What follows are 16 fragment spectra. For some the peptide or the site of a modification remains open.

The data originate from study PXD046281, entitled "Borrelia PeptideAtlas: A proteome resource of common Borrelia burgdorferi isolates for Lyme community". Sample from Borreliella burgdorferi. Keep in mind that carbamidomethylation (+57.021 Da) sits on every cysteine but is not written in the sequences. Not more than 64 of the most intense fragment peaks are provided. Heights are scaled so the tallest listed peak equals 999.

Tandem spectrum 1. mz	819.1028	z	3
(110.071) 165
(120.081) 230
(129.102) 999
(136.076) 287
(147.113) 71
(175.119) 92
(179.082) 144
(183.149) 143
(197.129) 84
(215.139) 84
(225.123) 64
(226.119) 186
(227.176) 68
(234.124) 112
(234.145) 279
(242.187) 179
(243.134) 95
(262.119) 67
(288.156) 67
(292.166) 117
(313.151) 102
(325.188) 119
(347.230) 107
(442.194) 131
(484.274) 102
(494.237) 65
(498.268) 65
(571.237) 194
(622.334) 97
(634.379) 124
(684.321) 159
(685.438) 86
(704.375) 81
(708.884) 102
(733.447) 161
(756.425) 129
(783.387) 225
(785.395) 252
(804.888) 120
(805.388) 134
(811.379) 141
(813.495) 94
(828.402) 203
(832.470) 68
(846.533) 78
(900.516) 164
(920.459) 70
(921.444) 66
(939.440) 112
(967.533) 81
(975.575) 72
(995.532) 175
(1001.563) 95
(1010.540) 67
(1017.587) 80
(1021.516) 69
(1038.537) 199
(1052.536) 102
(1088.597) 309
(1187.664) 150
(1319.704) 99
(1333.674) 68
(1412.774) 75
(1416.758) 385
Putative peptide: unidentified

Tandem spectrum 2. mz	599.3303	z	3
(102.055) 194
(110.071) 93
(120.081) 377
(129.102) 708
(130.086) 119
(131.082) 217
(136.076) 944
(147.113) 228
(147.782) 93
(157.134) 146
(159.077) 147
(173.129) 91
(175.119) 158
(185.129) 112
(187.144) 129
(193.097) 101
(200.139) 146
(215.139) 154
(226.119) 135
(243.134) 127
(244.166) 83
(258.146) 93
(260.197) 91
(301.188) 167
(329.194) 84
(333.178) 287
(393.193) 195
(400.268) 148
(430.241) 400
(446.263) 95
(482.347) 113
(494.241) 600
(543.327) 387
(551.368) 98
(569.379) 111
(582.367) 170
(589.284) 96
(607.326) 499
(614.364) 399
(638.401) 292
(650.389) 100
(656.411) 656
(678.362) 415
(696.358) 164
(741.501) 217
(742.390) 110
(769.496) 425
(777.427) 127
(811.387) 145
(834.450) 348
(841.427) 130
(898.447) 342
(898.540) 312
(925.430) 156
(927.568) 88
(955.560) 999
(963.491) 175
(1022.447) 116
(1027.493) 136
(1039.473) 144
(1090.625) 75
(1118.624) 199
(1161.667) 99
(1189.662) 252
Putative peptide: RVLLSSIEGYAITAM[Oxidation]R (confidence 0.99)
Elemental formula: C78H134N22O24S
Calculated monoisotopic mass: 1794.9662 Da
Precursor error: +1.6 ppm
Matched intensity: 71%
Explained peaks: 175.119 [y1] | 393.193 [y3] | 494.241 [y4] | 607.326 [y5] | 678.362 [y6] | 841.427 [y7] | 898.447 [y8] | 1027.493 [y9] | 482.347 [b4] | 569.379 [b5] | 656.411 [b6] | 769.496 [b7] | 898.540 [b8] | 955.560 [b9] | 1118.624 [b10] | 1189.662 [b11] | 329.194 [y3-CH4SO] | 430.241 [y4-CH4SO] | 543.327 [y5-CH4SO] | 614.364 [y6-CH4SO] | 777.427 [y7-CH4SO] | 834.450 [y8-CH4SO] | 963.491 [y9-CH4SO] | 120.081 [b2-NH3^2+] | 551.368 [b5-H2O] | 638.401 [b6-H2O] | 741.501 [a7] | 927.568 [a9] | 1090.625 [a10] | 1161.667 [a11] | 157.134 [internal AI-CO] | 185.129 [internal AI] | 187.144 [internal IT-CO] | 215.139 [internal IT] | 243.134 [internal IE] | 102.055 [immonium E] | 136.076 [immonium Y]

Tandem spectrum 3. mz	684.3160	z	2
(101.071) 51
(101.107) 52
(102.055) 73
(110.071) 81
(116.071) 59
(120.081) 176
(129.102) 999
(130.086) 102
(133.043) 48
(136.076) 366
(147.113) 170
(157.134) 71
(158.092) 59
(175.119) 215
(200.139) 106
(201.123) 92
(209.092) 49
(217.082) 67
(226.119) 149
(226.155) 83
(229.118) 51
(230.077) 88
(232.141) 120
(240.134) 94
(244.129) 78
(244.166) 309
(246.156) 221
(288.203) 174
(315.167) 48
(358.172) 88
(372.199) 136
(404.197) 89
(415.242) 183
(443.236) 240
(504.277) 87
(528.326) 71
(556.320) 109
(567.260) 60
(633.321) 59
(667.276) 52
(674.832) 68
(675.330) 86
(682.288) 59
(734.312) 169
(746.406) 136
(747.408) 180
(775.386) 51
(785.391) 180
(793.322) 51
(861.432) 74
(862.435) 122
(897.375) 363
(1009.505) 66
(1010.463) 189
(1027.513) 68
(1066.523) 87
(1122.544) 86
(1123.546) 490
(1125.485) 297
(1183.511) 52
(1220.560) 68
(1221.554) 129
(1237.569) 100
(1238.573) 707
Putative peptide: no confident match

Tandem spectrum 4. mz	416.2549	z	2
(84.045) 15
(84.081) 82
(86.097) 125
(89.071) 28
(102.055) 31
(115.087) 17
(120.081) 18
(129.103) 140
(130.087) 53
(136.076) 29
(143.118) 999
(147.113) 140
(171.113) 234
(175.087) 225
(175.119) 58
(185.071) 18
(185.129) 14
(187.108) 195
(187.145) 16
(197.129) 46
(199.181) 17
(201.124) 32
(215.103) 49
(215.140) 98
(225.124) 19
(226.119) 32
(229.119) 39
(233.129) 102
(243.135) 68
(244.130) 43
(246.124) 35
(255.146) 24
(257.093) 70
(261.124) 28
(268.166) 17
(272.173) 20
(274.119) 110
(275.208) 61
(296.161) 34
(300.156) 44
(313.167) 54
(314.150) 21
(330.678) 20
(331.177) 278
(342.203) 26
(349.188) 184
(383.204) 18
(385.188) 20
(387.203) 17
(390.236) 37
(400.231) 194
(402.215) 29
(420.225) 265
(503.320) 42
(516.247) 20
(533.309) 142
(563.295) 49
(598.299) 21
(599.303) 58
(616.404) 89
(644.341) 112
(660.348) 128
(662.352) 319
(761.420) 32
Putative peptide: [Acetyl]-KKALSSR (confidence 0.95)
Elemental formula: C35H66N12O11
Calculated monoisotopic mass: 830.4974 Da
Precursor error: -2.6 ppm
Matched intensity: 38%
Explained peaks: 175.119 [y1] | 349.188 [y3] | 533.309 [y5] | 171.113 [b1] | 331.177 [y3-H2O] | 143.118 [a1] | 84.081 [immonium K-NH3] | 86.097 [immonium L/I]

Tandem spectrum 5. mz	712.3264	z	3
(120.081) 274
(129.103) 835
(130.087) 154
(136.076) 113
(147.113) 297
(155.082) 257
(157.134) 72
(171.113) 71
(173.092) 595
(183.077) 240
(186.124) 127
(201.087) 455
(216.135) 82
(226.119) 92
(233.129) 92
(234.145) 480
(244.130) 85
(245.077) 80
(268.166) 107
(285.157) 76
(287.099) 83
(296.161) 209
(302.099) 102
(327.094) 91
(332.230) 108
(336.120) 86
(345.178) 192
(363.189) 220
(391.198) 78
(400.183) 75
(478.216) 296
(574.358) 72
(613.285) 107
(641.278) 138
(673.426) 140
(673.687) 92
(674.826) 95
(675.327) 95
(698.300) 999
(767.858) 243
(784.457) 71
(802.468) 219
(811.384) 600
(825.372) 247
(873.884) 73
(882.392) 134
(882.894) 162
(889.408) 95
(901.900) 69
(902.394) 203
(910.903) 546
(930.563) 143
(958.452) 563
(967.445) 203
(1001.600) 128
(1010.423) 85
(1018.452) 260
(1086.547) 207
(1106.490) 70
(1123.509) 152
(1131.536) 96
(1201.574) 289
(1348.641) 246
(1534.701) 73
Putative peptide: EALGNDGEFN[Deamidated]KFLGYDESK with an M+1 precursor (confidence 0.99)
Elemental formula: C94H136N22O35
Calculated monoisotopic mass: 2132.9538 Da
Matched intensity: 79%
Explained peaks: 147.113 [y1] | 234.145 [y2] | 363.189 [y3] | 478.216 [y4] | 641.278 [y5] | 698.300 [y6] | 811.384 [y7] | 958.452 [y8] | 1086.547 [y9] | 1201.574 [y10] | 1348.641 [y11] | 674.826 [y11^2+] | 1534.701 [y13] | 767.858 [y13^2+] | 825.372 [y14^2+] | 882.392 [y15^2+] | 910.903 [y16^2+] | 967.445 [y17^2+] | 201.087 [b2] | 129.103 [y1-H2O] | 130.087 [y1-NH3] | 216.135 [y2-H2O] | 345.178 [y3-H2O] | 873.884 [y15-NH3^2+] | 901.900 [y16-H2O^2+] | 902.394 [y16-NH3^2+] | 183.077 [b2-H2O] | 296.161 [b3-H2O] | 173.092 [a2] | 171.113 [internal LG] | 244.130 [internal N[Deamidated]K] | 245.077 [internal DE] | 285.157 [internal LGN] | 287.099 [internal GND] | 302.099 [internal DGE] | 336.120 [internal GYD] | 391.198 [internal FN[Deamidated]K] | 400.183 [internal LGND] | 120.081 [immonium F] | 136.076 [immonium Y] | 675.327 [y11^2+ isotope] | 882.894 [y15^2+ isotope]

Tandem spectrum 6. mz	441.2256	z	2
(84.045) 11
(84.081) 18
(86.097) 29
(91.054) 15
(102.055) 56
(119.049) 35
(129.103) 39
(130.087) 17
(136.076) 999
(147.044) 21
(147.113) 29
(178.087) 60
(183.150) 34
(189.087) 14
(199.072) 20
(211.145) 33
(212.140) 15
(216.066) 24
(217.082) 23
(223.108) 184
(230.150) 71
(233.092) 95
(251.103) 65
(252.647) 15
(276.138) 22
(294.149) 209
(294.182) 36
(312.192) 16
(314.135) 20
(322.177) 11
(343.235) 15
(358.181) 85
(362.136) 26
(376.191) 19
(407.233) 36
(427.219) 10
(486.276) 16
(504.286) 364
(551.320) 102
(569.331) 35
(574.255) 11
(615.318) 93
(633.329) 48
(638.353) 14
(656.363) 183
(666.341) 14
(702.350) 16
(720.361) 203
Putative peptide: no confident match

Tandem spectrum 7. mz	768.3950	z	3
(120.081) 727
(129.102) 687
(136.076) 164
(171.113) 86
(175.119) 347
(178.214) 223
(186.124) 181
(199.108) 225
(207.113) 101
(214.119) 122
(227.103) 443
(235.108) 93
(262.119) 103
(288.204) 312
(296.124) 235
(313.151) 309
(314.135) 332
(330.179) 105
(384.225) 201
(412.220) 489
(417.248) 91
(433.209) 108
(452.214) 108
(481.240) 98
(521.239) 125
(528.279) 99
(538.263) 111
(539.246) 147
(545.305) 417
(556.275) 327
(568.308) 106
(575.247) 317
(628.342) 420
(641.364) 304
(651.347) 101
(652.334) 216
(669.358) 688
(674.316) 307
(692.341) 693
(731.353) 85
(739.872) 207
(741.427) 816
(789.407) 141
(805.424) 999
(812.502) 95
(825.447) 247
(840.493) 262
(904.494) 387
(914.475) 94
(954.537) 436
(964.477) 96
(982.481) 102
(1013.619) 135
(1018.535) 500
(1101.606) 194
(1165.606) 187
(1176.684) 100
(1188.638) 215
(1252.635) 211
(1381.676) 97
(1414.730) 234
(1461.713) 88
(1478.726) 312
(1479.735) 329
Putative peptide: GVPTNVSGIPESFNVLM[Oxidation]QELR (confidence 0.99)
Elemental formula: C100H163N27O33S
Calculated monoisotopic mass: 2302.1627 Da
Precursor error: +0.2 ppm
Matched intensity: 80%
Explained peaks: 175.119 [y1] | 288.204 [y2] | 417.248 [y3] | 545.305 [y4] | 692.341 [y5] | 805.424 [y6] | 904.494 [y7] | 1018.535 [y8] | 1165.606 [y9] | 1252.635 [y10] | 1381.676 [y11] | 1478.726 [y12] | 739.872 [y12^2+] | 568.308 [b6] | 825.447 [b9] | 528.279 [y4-NH3] | 628.342 [y5-CH4SO] | 741.427 [y6-CH4SO] | 840.493 [y7-CH4SO] | 954.537 [y8-CH4SO] | 1101.606 [y9-CH4SO] | 1188.638 [y10-CH4SO] | 1414.730 [y12-CH4SO] | 1461.713 [y12-NH3] | 731.353 [y12-NH3^2+] | 452.214 [b5-NH3] | 129.102 [a2] | 171.113 [internal GI] | 186.124 [internal NV-CO] | 199.108 [internal PT] | 207.113 [internal SF-CO] | 214.119 [internal NV] | 227.103 [internal PE] | 235.108 [internal SF] | 262.119 [internal FN] | 296.124 [internal PES-H2O] | 313.151 [internal PTN] | 314.135 [internal PES] | 412.220 [internal VPTN] | 556.275 [internal PTNVSG] | 575.247 [internal PESFN] | 674.316 [internal PESFNV] | 120.081 [immonium F] | 1479.735 [y12 isotope]

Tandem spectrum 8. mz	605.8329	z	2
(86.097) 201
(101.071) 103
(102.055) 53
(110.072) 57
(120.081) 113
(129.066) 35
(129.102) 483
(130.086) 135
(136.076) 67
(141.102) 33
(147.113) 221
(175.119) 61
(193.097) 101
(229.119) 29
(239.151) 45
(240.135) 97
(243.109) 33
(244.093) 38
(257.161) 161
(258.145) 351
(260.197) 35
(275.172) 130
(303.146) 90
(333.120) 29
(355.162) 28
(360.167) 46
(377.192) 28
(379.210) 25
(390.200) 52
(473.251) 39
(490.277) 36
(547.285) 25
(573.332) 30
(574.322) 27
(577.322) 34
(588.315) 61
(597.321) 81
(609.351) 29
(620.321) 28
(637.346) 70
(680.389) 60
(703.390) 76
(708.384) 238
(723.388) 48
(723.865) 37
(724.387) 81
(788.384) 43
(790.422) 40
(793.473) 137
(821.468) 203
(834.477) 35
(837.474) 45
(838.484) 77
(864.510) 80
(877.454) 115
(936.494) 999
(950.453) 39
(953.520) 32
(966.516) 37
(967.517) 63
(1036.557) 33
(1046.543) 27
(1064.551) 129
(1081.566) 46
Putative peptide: unknown

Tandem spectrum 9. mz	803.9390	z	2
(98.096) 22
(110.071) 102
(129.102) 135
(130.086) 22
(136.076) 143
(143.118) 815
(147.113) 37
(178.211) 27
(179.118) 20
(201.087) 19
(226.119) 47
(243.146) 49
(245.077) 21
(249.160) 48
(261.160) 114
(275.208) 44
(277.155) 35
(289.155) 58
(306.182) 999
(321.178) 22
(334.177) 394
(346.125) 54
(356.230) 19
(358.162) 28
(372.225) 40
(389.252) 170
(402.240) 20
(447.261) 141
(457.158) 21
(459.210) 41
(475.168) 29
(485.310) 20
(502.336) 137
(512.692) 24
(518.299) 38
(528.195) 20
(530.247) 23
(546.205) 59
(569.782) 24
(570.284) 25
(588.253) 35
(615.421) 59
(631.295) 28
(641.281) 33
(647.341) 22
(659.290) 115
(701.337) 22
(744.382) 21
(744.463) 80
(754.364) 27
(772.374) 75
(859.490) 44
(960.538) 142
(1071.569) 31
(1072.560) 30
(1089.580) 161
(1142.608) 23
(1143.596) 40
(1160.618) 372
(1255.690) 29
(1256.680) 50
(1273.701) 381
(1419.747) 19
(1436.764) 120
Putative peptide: [Acetyl]-KN[Deamidated]SLYDVLLENKK (confidence 0.98)
Elemental formula: C72H119N17O24
Calculated monoisotopic mass: 1605.8614 Da
Precursor error: +1.3 ppm
Matched intensity: 31%
Explained peaks: 147.113 [y1] | 275.208 [y2] | 389.252 [y3] | 518.299 [y4] | 744.463 [y6] | 1436.764 [y12] | 1089.580 [b9] | 129.102 [y1-H2O] | 130.086 [y1-NH3] | 372.225 [y3-NH3] | 1419.747 [y12-NH3] | 1071.569 [b9-H2O] | 1072.560 [b9-NH3] | 143.118 [a1] | 136.076 [immonium Y]

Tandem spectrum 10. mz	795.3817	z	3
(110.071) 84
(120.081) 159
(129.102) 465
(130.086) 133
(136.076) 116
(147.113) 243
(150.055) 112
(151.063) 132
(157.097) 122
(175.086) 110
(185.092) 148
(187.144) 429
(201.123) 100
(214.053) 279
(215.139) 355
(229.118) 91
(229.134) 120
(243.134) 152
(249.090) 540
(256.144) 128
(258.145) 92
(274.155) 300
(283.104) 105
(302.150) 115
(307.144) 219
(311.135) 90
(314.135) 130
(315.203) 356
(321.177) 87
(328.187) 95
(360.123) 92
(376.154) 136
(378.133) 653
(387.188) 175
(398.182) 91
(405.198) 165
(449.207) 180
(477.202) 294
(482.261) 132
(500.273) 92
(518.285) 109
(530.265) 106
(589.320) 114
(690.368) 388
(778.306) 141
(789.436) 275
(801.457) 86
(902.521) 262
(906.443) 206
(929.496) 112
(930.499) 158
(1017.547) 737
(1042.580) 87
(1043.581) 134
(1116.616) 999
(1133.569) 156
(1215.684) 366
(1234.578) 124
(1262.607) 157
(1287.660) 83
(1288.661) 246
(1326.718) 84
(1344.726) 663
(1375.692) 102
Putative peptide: [Acetyl]-WLEGAKT[Phospho]MEVVDLVTAIEEK with an M+1 precursor (confidence 0.90)
Elemental formula: C103H168N23O37PS
Calculated monoisotopic mass: 2382.1430 Da
Matched intensity: 40%
Explained peaks: 147.113 [y1] | 405.198 [y3] | 518.285 [y4] | 589.320 [y5] | 690.368 [y6] | 789.436 [y7] | 902.521 [y8] | 1017.547 [y9] | 1116.616 [y10] | 1215.684 [y11] | 1344.726 [y12] | 129.102 [y1-H2O] | 130.086 [y1-NH3] | 258.145 [y2-H2O] | 387.188 [y3-H2O] | 500.273 [y4-H2O] | 1326.718 [y12-H2O] | 328.187 [internal EVV]

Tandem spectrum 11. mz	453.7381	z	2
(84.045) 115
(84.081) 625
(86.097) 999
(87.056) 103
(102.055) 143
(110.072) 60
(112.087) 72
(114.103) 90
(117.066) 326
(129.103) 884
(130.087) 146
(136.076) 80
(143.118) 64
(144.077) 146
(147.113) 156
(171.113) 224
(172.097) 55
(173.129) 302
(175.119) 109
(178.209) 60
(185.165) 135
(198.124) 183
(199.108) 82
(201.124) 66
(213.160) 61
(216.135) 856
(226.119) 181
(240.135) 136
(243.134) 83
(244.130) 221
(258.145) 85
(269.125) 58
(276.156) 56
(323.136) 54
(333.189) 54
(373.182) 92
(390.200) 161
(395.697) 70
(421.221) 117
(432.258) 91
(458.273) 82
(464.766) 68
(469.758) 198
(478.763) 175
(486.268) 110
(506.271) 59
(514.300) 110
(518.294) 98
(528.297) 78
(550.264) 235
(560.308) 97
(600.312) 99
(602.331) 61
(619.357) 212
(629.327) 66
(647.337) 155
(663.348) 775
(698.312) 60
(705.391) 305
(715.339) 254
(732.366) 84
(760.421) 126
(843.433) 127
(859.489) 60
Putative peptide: unassigned

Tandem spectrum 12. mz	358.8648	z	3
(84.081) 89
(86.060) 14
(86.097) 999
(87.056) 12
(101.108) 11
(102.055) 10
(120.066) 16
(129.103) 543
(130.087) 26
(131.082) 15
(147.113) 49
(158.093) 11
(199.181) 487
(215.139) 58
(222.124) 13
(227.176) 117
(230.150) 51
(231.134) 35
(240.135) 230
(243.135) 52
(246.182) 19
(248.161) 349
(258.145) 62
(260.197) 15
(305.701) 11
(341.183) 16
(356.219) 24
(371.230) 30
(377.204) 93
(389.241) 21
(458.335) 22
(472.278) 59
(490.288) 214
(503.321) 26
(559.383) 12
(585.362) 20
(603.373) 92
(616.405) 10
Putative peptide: [Acetyl]-ALEDLIETK with an M+1 precursor (confidence 0.99)
Elemental formula: C47H80N10O18
Calculated monoisotopic mass: 1072.5652 Da
Matched intensity: 92%
Explained peaks: 147.113 [y1] | 248.161 [y2] | 377.204 [y3] | 490.288 [y4] | 603.373 [y5] | 240.135 [y6^3+] | 129.103 [y1-H2O] | 130.087 [y1-NH3] | 230.150 [y2-H2O] | 231.134 [y2-NH3] | 472.278 [y4-H2O] | 585.362 [y5-H2O] | 86.060 [a1] | 199.181 [internal LI-CO] | 215.139 [internal LE-CO] | 227.176 [internal LI] | 243.135 [internal LE] | 356.219 [internal LIE] | 84.081 [immonium K-NH3] | 86.097 [immonium L/I] | 101.108 [immonium K] | 102.055 [immonium E]

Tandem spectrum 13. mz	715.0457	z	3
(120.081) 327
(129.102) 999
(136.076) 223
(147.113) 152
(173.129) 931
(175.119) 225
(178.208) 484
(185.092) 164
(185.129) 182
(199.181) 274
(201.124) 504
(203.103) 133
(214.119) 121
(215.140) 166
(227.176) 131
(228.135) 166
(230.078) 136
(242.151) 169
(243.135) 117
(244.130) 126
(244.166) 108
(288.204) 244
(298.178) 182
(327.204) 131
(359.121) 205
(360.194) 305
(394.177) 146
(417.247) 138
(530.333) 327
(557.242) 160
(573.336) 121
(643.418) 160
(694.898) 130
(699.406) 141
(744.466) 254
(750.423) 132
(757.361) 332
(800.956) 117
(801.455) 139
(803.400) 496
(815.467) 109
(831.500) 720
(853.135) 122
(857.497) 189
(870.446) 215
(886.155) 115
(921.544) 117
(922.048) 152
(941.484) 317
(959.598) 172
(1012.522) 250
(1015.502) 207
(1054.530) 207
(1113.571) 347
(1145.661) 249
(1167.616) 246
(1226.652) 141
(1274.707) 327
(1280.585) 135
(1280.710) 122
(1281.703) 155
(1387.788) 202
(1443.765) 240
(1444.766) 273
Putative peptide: none found

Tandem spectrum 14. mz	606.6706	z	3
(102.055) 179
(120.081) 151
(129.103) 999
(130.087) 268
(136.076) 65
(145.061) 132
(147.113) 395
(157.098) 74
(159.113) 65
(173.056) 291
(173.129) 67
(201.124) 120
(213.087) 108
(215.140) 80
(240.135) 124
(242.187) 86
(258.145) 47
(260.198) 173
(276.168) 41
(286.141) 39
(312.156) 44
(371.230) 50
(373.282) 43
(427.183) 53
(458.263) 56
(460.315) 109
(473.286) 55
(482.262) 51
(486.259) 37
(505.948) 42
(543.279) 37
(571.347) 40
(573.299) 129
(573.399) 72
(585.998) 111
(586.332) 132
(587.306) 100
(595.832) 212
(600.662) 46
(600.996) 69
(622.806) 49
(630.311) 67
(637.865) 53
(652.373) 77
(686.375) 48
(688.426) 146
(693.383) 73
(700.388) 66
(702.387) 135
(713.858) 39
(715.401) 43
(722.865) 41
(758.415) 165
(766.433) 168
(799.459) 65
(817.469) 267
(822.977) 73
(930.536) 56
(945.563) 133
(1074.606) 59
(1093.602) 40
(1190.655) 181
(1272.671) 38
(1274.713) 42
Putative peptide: [Acetyl]-ELKESLEKEDISLIK with an M+2 precursor (confidence 0.99)
Elemental formula: C80H138N18O29
Calculated monoisotopic mass: 1814.9877 Da
Matched intensity: 53%
Explained peaks: 147.113 [y1] | 260.198 [y2] | 373.282 [y3] | 460.315 [y4] | 573.399 [y5] | 688.426 [y6] | 817.469 [y7] | 945.563 [y8] | 473.286 [y8^2+] | 1074.606 [y9] | 1274.713 [y11] | 637.865 [y11^2+] | 702.387 [y12^2+] | 766.433 [y13^2+] | 822.977 [y14^2+] | 129.103 [y1-H2O] | 130.087 [y1-NH3] | 242.187 [y2-H2O] | 799.459 [y7-H2O] | 693.383 [y12-H2O^2+] | 713.858 [b12-NH3^2+] | 371.230 [internal LKE] | 458.263 [internal LKES] | 486.259 [internal KEDI] | 102.055 [immonium E]

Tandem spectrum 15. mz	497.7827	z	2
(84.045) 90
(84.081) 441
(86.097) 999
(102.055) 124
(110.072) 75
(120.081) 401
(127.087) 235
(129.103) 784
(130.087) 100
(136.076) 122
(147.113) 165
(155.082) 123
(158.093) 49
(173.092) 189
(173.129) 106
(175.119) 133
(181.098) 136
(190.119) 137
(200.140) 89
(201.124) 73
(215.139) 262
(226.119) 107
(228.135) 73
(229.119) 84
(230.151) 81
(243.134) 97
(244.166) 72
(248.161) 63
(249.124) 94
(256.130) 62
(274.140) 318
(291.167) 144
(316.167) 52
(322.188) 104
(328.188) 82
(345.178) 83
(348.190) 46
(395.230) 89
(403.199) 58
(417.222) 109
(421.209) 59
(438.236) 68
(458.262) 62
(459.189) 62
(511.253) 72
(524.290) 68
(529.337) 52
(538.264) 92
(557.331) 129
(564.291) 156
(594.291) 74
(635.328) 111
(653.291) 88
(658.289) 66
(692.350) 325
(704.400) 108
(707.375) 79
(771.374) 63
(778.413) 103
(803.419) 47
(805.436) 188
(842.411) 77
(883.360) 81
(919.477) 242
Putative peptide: KTN[Deamidated]LNLYK (confidence 0.90); or KTNLN[Deamidated]LYK (confidence 0.10)
Same sequence; the site is what is uncertain.
Elemental formula: C45H75N11O14
Calculated monoisotopic mass: 993.5495 Da
Precursor error: +1.4 ppm
Matched intensity: 31%
Explained peaks, taking the likeliest candidate: 147.113 [y1] | 230.151 [b2] | 345.178 [b3] | 458.262 [b4] | 129.103 [y1-H2O] | 130.087 [y1-NH3] | 84.081 [immonium K-NH3] | 86.097 [immonium L/I] | 136.076 [immonium Y]

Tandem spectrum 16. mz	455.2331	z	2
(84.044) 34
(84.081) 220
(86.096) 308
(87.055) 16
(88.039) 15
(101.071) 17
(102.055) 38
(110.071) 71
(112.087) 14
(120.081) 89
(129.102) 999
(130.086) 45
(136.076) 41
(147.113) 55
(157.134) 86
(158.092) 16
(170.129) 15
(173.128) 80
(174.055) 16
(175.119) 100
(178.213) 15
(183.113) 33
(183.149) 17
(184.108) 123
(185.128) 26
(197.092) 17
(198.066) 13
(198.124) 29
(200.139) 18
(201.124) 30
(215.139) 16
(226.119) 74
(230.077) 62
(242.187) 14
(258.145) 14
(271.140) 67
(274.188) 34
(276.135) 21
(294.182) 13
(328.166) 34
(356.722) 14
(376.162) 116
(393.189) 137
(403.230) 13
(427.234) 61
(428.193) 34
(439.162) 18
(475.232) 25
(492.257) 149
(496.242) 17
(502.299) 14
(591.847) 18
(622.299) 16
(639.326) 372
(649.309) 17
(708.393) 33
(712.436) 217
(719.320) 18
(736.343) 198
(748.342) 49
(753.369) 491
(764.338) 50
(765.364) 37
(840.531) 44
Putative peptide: [Acetyl]-LNFAVM[Oxidation]R with an M+1 precursor (confidence 0.85); or something unlisted (confidence 0.15)
Elemental formula: C40H65N11O11S
Calculated monoisotopic mass: 907.4586 Da
Matched intensity: 35%
Explained peaks: 175.119 [y1] | 492.257 [y4] | 639.326 [y5] | 753.369 [y6] | 158.092 [y1-NH3] | 475.232 [y4-NH3] | 622.299 [y5-NH3] | 736.343 [y6-NH3] | 86.096 [immonium L/I] | 87.055 [immonium N] | 112.087 [immonium R-NH3] | 120.081 [immonium F]